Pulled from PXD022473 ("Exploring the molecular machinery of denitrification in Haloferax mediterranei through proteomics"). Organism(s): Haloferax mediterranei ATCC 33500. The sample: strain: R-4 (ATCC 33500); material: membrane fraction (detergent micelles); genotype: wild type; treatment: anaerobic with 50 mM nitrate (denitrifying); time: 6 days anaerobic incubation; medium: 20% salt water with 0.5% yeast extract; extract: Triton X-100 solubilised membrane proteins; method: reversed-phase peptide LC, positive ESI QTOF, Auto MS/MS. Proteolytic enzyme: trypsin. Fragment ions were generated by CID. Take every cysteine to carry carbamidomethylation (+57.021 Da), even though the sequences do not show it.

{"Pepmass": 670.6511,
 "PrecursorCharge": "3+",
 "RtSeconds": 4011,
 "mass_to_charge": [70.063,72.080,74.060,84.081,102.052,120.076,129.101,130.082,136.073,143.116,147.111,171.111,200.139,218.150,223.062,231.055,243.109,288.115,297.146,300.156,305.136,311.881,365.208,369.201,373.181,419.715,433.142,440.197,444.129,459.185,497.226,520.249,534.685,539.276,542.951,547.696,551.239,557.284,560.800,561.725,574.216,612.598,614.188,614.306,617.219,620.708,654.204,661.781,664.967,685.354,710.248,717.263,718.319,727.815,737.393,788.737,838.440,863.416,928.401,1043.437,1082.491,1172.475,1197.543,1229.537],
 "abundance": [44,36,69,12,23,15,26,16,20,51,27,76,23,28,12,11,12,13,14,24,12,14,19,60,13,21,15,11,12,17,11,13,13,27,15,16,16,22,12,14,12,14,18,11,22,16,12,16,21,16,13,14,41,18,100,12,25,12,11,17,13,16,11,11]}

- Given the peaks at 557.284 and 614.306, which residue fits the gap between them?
  They sit 57.022 apart, and that matches glycine (G) (residue mass 57.021).

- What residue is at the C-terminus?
  K, that is, lysine.

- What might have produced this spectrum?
  GLEGTVGAQDDETPQFFAK
Posterior probability: 99%

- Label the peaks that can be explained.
  70.06 → Imm-P
72.08 → Imm-V
74.06 → y1^2
84.08 → Imm-K-NH3
129.10 → y1-H2O
143.12 → a2
147.11 → y1
171.11 → b2
200.14 → y2-H2O
218.15 → y2
300.16 → b3
369.20 → y6^2
520.25 → PQFF internal
539.28 → b6-H2O
557.28 → b6
614.31 → b7
664.97 → prec-NH3^3
685.35 → b8
718.32 → y13-H2O^2
737.39 → y6
838.44 → y7
1082.49 → y9
1197.54 → y10

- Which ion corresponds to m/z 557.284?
  Ion b6 is the peak at m/z 557.284: the first 6 residues (GLEGTV), charge 1+.